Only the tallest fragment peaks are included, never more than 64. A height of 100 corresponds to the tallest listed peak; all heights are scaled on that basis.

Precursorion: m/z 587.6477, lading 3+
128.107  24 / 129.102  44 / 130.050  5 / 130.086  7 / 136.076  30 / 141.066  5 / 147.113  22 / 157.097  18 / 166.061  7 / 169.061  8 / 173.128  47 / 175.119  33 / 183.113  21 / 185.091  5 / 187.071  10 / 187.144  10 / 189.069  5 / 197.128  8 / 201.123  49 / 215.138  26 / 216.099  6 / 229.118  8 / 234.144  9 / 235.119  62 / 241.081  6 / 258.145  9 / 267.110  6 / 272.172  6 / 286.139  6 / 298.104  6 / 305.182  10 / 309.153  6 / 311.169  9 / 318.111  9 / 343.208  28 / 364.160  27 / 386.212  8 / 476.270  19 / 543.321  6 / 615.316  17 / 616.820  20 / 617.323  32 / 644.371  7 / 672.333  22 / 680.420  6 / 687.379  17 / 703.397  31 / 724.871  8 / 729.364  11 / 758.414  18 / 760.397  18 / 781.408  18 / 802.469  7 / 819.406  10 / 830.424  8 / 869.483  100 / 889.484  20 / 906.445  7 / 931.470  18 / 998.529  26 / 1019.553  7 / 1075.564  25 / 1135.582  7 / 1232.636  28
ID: VTLSQPHEPGATTVPAR 0.99
Modifications: none
Formula: C76H125N23O25
Mass error: -0.2 ppm
Intensity explained: 38%
Cleavages seen: 9 of 16
What each peak is:
175.119 y1
343.208 y3
543.321 y5
644.371 y6
869.483 y9
998.529 y10
1135.582 y11
1232.636 y12
616.820 y12++
201.123 b2
672.333 y13-NH3++
183.113 b2-H2O
173.128 a2
364.160 PHE internal

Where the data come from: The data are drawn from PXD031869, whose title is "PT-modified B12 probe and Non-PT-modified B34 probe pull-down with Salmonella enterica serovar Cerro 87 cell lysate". Taxon: Salmonella enterica subsp. enterica serovar Cerro. The sample: strain: Cerro 87; material: cell lysate pull-down; medium: LB; treatment: PT-modified DNA probe B12 pull-down. The protease used was trypsin. Data were collected on Q Exactive.